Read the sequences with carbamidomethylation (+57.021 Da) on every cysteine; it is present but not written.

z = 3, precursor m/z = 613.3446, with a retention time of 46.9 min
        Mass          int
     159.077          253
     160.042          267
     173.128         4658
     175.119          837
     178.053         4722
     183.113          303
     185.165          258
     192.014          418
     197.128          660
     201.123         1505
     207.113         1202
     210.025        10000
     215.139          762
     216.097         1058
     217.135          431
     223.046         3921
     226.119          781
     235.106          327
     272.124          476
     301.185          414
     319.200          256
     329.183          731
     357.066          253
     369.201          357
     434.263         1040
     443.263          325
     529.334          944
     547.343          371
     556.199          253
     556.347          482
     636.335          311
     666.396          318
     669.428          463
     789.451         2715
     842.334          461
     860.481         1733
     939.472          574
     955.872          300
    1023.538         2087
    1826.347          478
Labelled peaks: y3 +TAK = 319.200, y5 +PI = 529.334, y6 +H = 666.396, y9 +TGD = 939.472, b2 +SA = 159.077, b3 +G = 216.097, b4 +I = 329.183, b6 +KV = 556.347, b7 +I = 669.428, y2-NH3 = 201.123, y3-H2O = 301.185
Best match: SAGIKVIMVTGDHPITAK
Match probability: 90%
Could also be: none found
Chemical formula: C81H140N22O24S
Monoisotopic mass: 1837.0132 Da
Intensity explained: 15%
Backbone bonds with an ion: 9 of 17
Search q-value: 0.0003
Stretches of unproven order: S1-A2, K5-V6, M8-V9, T10-D12, P14-I15, T16-K18

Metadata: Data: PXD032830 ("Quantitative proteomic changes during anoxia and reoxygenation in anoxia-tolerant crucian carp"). The study asks how the proteome of the anoxia-tolerant crucian carp responds to anoxia and reoxygenation. Brain, heart and liver from fish kept in normoxia, five days of anoxia, or five days of anoxia plus one day of reoxygenation (six fish per group) were analysed by label-free proteomics. Conditions of this sample: organism: Carassius carassius. Protein cleavage by trypsin. Spectrometer: Q Exactive.